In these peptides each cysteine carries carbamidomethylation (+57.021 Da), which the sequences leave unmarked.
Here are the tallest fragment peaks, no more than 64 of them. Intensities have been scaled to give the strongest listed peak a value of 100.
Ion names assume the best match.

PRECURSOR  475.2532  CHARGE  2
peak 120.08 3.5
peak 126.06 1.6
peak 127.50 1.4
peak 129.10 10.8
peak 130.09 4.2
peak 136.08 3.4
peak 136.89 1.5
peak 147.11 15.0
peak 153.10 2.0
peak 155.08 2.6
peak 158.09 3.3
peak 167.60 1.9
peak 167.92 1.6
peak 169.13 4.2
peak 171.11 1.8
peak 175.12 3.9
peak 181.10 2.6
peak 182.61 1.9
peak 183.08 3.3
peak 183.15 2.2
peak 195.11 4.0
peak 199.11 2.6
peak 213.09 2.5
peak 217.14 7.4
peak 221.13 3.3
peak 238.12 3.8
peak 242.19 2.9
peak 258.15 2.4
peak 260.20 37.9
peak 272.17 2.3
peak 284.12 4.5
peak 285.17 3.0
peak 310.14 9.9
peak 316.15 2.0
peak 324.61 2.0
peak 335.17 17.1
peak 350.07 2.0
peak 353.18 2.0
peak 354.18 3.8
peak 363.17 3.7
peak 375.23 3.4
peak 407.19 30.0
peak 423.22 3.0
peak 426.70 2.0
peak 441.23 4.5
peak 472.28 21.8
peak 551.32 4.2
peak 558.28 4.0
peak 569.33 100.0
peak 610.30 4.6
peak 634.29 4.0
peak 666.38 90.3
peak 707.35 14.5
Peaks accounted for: y1 147.11; y2 260.20; y3 375.23; y4 472.28; y5 569.33; y5(2+) 285.17; y6 666.38; b2 183.08; b3 284.12; y1-H2O 129.10; y1-NH3 130.09; y2-H2O 242.19; y5-H2O 551.32; b4-H2O 363.17; a2 155.08; int(TP-CO) 171.11; int(TP-H2O) 181.10; int(PP) 195.11; int(TP) 199.11; int(PD) 213.09; int(PPD) 310.14; int(PPPD) 407.19; int(PPDL) 423.22
Top candidate: [Gln->pyro-Glu]-QATPPPDLK [99%]
PTMs: cyclisation to pyroglutamate on the N-terminus | Molecular formula: C43H68N10O14 | Precursor mass error: +0.2 ppm | Share of listed intensity explained: 76% | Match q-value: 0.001 | Species: Trichoplusia ni | Residues whose order the peaks leave open: Q1-A2

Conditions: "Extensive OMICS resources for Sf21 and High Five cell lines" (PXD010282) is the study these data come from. Species listed for the study: Spodoptera frugiperda and Trichoplusia ni. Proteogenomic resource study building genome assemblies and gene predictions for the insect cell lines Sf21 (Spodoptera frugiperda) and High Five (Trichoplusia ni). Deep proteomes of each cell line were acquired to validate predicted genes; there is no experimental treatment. For digestion, trypsin was used. Peaks come from MaxQuant's processed lists, in which most multiply charged fragments are given as 1+.